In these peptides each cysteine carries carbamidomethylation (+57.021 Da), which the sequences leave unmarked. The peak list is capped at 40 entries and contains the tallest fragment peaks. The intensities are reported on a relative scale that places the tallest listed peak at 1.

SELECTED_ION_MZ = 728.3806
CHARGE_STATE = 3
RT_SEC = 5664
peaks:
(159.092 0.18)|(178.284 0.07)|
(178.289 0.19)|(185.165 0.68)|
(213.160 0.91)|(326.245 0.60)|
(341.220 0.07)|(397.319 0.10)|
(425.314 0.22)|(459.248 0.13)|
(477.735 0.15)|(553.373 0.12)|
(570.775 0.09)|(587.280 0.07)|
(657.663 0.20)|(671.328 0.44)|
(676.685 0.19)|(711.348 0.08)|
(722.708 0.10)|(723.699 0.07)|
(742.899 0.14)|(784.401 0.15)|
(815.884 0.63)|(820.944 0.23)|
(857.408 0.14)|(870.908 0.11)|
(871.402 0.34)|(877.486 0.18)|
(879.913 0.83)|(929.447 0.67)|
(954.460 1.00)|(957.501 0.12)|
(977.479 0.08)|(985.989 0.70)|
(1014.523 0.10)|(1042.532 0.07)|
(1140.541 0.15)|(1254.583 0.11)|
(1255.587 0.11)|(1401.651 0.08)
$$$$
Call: VLLVQGTAFNWPWPDHFR
Match confidence: high, 99%
Also possible: none
Modified residues: none; Formula: C106H147N27O24; Theoretical neutral mass: 2182.1112 Da; Explained intensity: 85%; Bond coverage: 12 of 17; Measured neutral mass: 2182.120 Da; Order taken from the database: G6-A8, P14-D15, H16-R18
Fragment annotation:
159.092 W immonium
185.165 a2
213.160 b2
326.245 b3
341.220 int LVQ
397.319 a4
425.314 b4
459.248 y3
477.735 y7²⁺
553.373 b5
570.775 y8²⁺
657.663 y16³⁺
671.328 y5
722.708 p-NH3³⁺
815.884 y13²⁺
857.408 y6
870.908 y14-H2O²⁺
871.402 y14-NH3²⁺
879.913 y14²⁺
929.447 y15²⁺
954.460 y7
977.479 y16-NH3²⁺
985.989 y16²⁺
1042.532 y17²⁺
1140.541 y8
1254.583 y9
1255.587 y9 13C
1401.651 y10

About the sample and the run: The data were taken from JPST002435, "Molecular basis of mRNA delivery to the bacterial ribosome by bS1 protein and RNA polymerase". This sample is of Escherichia coli origin. Protein cleavage by trypsin. Instrument used: Orbitrap Fusion Lumos. Fragmentation used: HCD.